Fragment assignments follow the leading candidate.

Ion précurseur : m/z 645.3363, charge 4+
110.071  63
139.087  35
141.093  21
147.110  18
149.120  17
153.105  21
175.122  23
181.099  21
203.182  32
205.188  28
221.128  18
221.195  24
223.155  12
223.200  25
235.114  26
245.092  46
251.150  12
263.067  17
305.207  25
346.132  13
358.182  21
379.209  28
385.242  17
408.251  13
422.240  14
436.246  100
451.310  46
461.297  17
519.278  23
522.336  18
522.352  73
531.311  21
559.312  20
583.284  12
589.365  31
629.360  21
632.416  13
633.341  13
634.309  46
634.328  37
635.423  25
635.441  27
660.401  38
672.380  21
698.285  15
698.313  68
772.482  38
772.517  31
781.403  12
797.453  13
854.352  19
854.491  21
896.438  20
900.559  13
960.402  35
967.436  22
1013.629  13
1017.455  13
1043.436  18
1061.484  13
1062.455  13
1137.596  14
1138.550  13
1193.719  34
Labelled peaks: 110.071 is Imm-H; 408.251 is a1; 436.246 is b1; 451.310 is y1; 522.352 is y2; 583.284 is b2; 629.360 is y8²⁺; 634.309 is b3-CH4SO; 635.441 is y3; 698.313 is b3; 772.482 is y4; 900.559 is y5; 960.402 is b5; 1013.629 is y6; 1043.436 is b6-H2O; 1193.719 is y8-CH4SO
Call: [+304.2054]-MM[+15.9949]DFDTFLPM[+15.9949]LQHIAK[+304.2054] 0.95
Chemical formula: C102[13C]14H184N26[15N]2O31S3
Precursor mass error: -3.6 ppm
Backbone bonds with an ion: 11 of 15
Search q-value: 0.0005
From protein: Myosin light chain 3 (MYL3, A0ABI8AJM9)
Location: 118-133
Species: Felis catus
Order not shown by the fragments: F4-D5, T6-L8, P9-M10

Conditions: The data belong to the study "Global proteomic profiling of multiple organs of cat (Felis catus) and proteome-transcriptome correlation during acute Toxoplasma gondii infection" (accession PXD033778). The sample analysed here came from Felis catus. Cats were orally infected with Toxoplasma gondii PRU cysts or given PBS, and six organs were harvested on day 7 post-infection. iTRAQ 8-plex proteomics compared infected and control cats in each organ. Sample details: time: 7 days post-infection. Digestion protease: trypsin. The measurements were made on TripleTOF 5600.